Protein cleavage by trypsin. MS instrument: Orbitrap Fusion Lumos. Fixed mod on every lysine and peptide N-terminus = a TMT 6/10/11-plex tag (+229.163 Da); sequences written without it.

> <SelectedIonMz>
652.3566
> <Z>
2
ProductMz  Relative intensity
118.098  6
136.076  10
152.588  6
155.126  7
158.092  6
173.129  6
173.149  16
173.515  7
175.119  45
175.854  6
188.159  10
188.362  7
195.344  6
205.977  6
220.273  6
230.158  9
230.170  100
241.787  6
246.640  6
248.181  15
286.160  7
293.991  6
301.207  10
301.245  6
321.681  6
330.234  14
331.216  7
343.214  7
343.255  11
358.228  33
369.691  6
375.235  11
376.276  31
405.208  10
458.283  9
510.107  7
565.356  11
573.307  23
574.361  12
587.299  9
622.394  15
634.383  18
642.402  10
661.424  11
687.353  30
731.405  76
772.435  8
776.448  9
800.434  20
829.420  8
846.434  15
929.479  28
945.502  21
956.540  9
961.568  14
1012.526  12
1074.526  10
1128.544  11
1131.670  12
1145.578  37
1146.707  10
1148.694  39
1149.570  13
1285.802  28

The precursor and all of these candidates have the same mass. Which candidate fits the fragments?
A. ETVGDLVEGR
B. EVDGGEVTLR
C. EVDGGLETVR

Choice C, EVDGGLETVR. Ion matches (b and y): 2 for A, 7 for B and 10 for C.

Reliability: secure, 99%
Peaks accounted for: 230.170 [tag ion] | 731.405 [y7] | 175.119 [y1] | 687.353 [b5] | 929.479 [b7] | 573.307 [b3] | 945.502 [y9] | 800.434 [b6] | 846.434 [y8] | 1012.526 [b8-H2O] | 375.235 [y3] | 458.283 [b2] | 331.216 [a1] | 158.092 [y1-NH3]